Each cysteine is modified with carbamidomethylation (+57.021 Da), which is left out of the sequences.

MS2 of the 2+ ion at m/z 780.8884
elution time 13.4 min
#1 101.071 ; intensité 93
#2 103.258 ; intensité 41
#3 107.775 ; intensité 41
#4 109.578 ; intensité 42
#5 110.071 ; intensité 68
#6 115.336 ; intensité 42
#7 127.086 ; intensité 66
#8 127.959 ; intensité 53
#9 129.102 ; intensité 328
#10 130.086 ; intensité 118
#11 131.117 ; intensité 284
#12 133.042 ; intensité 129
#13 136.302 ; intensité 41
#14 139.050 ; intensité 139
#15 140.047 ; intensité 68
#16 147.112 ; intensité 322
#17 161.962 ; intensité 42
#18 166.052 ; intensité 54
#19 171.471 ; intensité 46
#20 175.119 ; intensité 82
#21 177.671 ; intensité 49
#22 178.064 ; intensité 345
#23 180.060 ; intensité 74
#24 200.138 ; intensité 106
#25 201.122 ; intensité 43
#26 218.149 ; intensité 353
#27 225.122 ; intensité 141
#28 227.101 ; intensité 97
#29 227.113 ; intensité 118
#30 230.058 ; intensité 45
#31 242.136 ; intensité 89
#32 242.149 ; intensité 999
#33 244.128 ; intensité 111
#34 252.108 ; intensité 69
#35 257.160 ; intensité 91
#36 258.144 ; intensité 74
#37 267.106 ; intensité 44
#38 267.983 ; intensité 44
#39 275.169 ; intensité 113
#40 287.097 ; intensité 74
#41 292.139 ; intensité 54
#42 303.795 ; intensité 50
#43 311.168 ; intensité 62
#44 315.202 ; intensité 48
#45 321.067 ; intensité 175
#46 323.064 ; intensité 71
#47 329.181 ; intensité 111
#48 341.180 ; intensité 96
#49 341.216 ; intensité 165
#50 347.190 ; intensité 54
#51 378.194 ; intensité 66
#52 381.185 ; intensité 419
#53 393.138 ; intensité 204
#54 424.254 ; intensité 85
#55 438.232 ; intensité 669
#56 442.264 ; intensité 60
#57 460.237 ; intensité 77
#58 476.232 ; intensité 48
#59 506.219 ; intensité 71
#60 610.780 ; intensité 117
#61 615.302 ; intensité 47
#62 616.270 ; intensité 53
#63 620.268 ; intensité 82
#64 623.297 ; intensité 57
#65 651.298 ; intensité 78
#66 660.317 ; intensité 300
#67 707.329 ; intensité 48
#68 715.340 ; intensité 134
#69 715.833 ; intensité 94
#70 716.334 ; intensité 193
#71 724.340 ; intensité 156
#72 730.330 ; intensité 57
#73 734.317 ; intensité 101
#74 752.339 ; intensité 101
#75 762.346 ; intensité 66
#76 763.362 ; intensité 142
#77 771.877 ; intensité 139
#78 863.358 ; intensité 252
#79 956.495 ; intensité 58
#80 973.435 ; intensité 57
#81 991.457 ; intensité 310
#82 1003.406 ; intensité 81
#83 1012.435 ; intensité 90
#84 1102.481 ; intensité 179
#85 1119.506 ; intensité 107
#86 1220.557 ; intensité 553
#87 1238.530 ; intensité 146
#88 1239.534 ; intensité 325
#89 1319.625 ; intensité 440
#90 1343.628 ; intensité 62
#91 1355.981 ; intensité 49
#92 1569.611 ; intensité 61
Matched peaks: [(147.112, "y1"), (218.149, "y2"), (347.190, "y3"), (476.232, "y4"), (734.317, "y6"), (863.358, "y7"), (991.457, "y8"), (1119.506, "y9"), (1220.557, "y10"), (610.780, "y10(2+)"), (1319.625, "y11"), (660.317, "y11(2+)"), (724.340, "y12(2+)"), (242.149, "b2"), (341.216, "b3"), (442.264, "b4"), (956.495, "b8"), (1343.628, "b11"), (129.102, "y1-18"), (130.086, "y1-17"), (200.138, "y2-18"), (201.122, "y2-17"), (329.181, "y3-18"), (973.435, "y8-18"), (1102.481, "y9-17"), (715.340, "y12-18(2+)"), (715.833, "y12-17(2+)"), (225.122, "b2-17"), (424.254, "b4-18"), (771.877, "precursor-18(2+)"), (257.160, "int(QK)"), (258.144, "int(KE)"), (101.071, "Q immonium")]
Match: LQVTQKEEEEEAK, almost certain, 99%
Modifications: none
Error: -3.6 ppm
Bond coverage: 12 of 12
Measured neutral mass: 1559.762 Da
Peptide ends: one end was not made by the enzyme

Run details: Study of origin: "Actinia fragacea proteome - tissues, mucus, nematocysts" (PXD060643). Sample origin: Actinia fragacea. Recorded for this sample: extract: SDT buffer protein extract, trypsin digest. Digest: trypsin. For these measurements the instrument was Q Exactive HF.